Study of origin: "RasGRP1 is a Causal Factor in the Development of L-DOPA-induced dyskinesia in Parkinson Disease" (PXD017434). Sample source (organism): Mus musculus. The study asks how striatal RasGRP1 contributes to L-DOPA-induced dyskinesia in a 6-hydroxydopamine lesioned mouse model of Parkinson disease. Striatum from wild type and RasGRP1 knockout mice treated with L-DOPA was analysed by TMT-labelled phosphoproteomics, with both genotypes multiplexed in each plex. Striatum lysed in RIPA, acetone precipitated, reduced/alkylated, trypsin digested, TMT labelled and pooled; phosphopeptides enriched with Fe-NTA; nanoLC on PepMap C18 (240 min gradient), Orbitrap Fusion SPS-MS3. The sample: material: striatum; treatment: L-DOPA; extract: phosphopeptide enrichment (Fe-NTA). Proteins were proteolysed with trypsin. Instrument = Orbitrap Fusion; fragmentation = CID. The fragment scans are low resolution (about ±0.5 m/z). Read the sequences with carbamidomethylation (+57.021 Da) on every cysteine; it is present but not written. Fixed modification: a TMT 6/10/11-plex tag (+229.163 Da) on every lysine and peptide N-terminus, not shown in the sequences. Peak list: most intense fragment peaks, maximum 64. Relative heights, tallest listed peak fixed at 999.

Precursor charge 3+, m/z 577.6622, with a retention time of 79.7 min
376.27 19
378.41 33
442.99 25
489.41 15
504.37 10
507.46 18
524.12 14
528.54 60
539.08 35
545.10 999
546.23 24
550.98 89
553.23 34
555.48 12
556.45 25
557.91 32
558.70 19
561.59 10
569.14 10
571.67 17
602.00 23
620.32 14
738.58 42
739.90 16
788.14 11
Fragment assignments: 556.45 b5^2+ | 378.41 b3-H3PO4^2+ | 442.99 b4-H3PO4^2+ | 545.10 precursor-H3PO4^3+
Candidates: {"VKS(+79.97)EEMIK": 0.99}
Calculated mass: 1729.9658 Da | Precursor error: -0.6 ppm | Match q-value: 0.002 | Protein: Neurofilament heavy polypeptide (Nefh, P19246) | Position in protein: 436-443 | Protein's organism: Mus musculus | Residues whose order the peaks leave open: V1-E5, M6-K8